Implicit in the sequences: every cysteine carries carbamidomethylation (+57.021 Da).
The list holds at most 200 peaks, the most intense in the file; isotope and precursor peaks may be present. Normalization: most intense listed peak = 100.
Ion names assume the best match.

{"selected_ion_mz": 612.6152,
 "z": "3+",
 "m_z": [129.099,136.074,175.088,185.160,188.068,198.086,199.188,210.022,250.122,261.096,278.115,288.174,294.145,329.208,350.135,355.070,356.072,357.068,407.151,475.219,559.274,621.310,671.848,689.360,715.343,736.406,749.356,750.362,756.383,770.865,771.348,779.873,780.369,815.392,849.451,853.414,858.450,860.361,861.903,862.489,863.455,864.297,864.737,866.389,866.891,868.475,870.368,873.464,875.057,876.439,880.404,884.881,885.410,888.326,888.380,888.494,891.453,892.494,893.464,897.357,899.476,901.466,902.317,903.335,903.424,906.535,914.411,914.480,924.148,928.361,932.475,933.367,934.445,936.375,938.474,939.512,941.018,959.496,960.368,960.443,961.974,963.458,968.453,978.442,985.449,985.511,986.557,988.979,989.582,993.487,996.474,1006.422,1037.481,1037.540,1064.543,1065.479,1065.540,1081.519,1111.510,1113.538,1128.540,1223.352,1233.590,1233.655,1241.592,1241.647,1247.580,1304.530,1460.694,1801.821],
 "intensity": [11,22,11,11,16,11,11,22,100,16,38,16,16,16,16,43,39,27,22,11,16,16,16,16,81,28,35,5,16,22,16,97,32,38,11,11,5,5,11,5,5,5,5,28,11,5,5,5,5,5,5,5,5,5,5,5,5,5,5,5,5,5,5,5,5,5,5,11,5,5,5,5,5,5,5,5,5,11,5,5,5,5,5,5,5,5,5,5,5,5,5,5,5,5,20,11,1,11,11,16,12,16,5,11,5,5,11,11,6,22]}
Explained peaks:
| m/z | ion |
|---|---|
| 136.074 | imm Y |
| 250.122 | a2+ |
| 278.115 | b2+ |
| 294.145 | y2+ |
| 350.135 | int YEG |
| 407.151 | b3+ |
| 621.310 | y10++ |
| 715.343 | y12++ |
| 736.406 | y6+ |
| 770.865 | y13-H2O++ |
| 771.348 | y13-NH3++ |
| 779.873 | y13++ |
| 780.369 | y13++ isotope |
| 899.476 | y7+ |
| 996.474 | y8-NH3+ |
| 1064.543 | y9-CH4SO+ |
| 1065.540 | y9-CH4SO+ isotope |
| 1111.510 | y9-NH3+ |
| 1128.540 | y9+ |
| 1241.647 | y10+ |
Putative peptide: NYEGMIDNYKSQVM[Oxidation]K (prob. 99%)
Modifications: oxidation on M14
Calculated monoisotopic mass: 1834.8230 Da
Precursor mass error: +0.4 ppm
Bonds covered: 7 of 14
Residues whose order the peaks leave open: N1-Y2, G4-M5, D7-N8, K10-V13, M14-K15

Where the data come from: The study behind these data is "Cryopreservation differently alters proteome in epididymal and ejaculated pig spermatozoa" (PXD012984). Biological source: Sus scrofa domesticus. Conditions of this sample: material: spermatozoa. The protease here was trypsin. The mass spectrometer was TripleTOF 5600.